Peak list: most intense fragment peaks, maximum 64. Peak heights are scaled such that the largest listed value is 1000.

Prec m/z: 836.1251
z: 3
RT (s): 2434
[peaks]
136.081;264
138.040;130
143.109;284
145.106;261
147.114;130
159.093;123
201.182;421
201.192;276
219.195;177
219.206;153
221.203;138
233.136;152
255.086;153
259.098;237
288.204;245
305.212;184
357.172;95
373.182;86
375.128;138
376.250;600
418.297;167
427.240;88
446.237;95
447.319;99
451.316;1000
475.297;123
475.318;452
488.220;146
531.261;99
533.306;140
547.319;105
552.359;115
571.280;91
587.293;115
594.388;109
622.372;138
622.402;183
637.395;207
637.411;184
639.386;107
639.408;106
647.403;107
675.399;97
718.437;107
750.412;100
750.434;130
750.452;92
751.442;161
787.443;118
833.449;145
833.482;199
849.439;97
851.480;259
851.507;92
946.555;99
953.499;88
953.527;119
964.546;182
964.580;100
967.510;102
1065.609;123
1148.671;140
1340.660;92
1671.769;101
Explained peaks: 451.316 y(1) | 637.395 y(2) | 953.527 y(5) | 376.250 b(1) | 475.318 b(2) | 750.452 b(4) | 851.480 b(5) | 964.580 b(6) | 1065.609 b(7) | 833.482 b(5)-H2O | 946.555 b(6)-H2O | 1148.671 b(8)-H2O | 447.319 a(2) | 594.388 a(3) | 159.093 Imm-W | 305.212 intact tag
Potential peptides:
1. (itraq8)-AVFQTLTTC(cam)VQSTQWK(itraq8), 99%
Molecular formula: C98[13C]14H180N28[15N]2O32S; Error: +0.9 ppm; Explained intensity: 36%; Bonds covered: 9 of 15; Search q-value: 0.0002; Protein: Uncharacterized protein (Ahy_A01g004182, A0A445EVJ7); Residues: 112-127

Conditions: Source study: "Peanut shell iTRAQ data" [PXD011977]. The sample under study is from Arachis hypogaea. Experimental condition: run type: fraction series; material: shell; extract: high-pH reversed-phase peptide fraction; itraq channels: mixed treatment conditions. Digestion: trypsin. Measurements were performed with TripleTOF 5600 as the instrument.